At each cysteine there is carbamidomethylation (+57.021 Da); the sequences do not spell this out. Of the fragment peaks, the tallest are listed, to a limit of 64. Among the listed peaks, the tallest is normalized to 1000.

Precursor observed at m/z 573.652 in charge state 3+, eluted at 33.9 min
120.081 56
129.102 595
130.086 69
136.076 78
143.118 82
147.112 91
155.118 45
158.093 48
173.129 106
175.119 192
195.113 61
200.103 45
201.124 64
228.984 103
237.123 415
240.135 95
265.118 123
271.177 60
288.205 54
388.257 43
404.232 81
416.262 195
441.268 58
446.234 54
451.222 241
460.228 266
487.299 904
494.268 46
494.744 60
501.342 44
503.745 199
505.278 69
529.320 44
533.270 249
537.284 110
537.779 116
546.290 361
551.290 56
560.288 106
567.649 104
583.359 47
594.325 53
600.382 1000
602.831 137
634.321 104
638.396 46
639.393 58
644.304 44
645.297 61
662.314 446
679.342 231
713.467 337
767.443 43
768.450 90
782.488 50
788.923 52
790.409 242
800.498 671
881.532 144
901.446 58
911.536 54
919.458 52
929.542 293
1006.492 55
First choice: K[Methyl]FNEEKESLLAQIR 70% or KFNE[Methyl]EKESLLAQIR 15%
Measured neutral mass: 1717.934 Da
Identified fragments for the leading candidate:
120.081	imm. F
158.093	y1-17
173.129	SL-28 internal
175.119	y1
200.103	AQ internal
201.124	SL internal
271.177	y2-17
288.205	y2
404.232	b3
416.262	y3
451.222	b7-18(2+)
460.228	b7(2+)
487.299	y4
494.744	b8-18(2+)
503.745	b8(2+)
505.278	a4
529.320	y9(2+)
533.270	b4
560.288	b9(2+)
567.649	precursor-18(3+)
583.359	y5-17
600.382	y5
634.321	a5
644.304	b5-18
662.314	b5
713.467	y6
782.488	y7-18
788.923	y13(2+)
790.409	b6
800.498	y7
901.446	b7-18
911.536	y8-18
919.458	b7
929.542	y8
1006.492	b8

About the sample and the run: The sample: organism: Metallosphaera javensis; material: whole cells; treatment: none (host monoculture). Digestion enzyme: trypsin. Acquisition details: instrument Orbitrap Exploris 480, fragmentation HCD.